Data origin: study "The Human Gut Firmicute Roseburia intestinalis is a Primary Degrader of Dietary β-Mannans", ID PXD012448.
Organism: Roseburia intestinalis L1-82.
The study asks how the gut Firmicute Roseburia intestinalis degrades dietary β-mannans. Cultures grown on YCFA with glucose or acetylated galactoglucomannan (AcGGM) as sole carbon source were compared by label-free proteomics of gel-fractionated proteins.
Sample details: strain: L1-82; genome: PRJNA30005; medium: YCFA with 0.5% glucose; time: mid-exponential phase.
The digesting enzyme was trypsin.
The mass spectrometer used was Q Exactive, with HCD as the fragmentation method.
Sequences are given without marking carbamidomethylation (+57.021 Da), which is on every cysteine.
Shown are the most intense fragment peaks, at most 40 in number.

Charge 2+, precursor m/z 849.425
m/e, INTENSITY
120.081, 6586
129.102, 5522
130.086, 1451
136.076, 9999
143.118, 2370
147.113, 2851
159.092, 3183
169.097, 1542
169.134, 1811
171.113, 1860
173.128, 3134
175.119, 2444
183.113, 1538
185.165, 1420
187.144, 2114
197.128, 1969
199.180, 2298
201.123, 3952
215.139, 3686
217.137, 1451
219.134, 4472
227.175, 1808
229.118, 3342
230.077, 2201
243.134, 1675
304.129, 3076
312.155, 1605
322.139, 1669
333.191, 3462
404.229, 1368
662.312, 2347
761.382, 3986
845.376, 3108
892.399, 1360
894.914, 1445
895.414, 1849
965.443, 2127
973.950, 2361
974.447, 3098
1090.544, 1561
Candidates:
- ASYITGQVISVDGGMSI	60%
Labelled peaks: imm Y 136.076; y2-H2O 201.123; y2 219.134; internal-DGG 230.077; b3-H2O 304.129; b3 322.139